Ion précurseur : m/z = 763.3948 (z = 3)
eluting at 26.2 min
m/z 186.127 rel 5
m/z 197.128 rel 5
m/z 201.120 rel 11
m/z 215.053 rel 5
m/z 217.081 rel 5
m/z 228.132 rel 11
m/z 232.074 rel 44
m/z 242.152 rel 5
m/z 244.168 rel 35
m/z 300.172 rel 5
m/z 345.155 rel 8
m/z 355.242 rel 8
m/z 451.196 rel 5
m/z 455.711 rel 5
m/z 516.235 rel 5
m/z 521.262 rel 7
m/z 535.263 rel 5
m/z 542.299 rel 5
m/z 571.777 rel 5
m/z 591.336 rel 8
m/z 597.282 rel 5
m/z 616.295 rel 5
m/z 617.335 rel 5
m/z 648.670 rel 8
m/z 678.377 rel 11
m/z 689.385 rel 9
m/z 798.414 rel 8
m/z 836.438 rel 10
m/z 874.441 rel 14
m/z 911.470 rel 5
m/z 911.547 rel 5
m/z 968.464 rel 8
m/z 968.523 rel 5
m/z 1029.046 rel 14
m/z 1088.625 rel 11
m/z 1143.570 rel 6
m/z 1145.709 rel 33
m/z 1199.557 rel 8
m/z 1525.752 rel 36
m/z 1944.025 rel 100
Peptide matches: {"AC(+57.02)IPVTTTIQGLGAFDQRDPK": "low"}
Peak labels:
244.168	y2
874.441	y16 2+
1944.025	y18
648.670	y18 3+
1029.046	y19 2+
232.074	b2
345.155	b3
197.128	int. PV
228.132	int. GLG

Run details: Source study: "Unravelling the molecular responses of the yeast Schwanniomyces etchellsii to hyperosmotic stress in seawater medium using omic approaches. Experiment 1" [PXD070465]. The sample: organism: Schwanniomyces etchellsii; strain: CECT 11406; material: yeast cells. Digest: trypsin. Mass spectrometer: TripleTOF 6600+.